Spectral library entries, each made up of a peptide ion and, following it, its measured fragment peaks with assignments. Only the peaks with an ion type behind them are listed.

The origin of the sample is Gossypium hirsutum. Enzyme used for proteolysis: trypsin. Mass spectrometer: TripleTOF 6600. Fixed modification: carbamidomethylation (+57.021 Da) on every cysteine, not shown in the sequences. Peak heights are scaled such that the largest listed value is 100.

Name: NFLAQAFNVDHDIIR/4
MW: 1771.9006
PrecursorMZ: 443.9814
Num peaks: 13
120.083 100 immonium F
175.117 17 y_1
262.116 15 b_2
446.247 12 b_4
516.318 24 y_4
653.367 30 y_5
768.399 33 y_6
867.465 28 y_7
964.488 18 y_8-NH3
981.513 76 y_8
1128.573 69 y_9
1199.616 47 y_10
1398.730 25 y_12
Chance of being right: 99%

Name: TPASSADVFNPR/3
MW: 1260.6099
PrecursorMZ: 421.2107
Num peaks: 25
120.081 46 immonium F
175.120 4 y_1
187.107 2 int(DV-CO)
215.102 1 int(DV)
255.144 3 y_2-NH3
262.117 6 int(FN)
272.174 24 y_2
357.170 1 b_4
369.188 2 y_3-NH3
386.216 56 y_3
426.202 3 b_5-H2O
444.208 3 b_5
497.231 7 b_6-H2O
515.246 9 b_6
533.287 100 y_4
612.269 2 b_7-H2O
630.274 100 b_7
632.353 19 y_5
701.350 3 a_8
711.335 6 b_8-H2O
729.340 60 b_8
747.369 5 y_6
876.420 4 b_9
990.442 1 b_10
1261.616 33 precursor
Chance of being right: 99%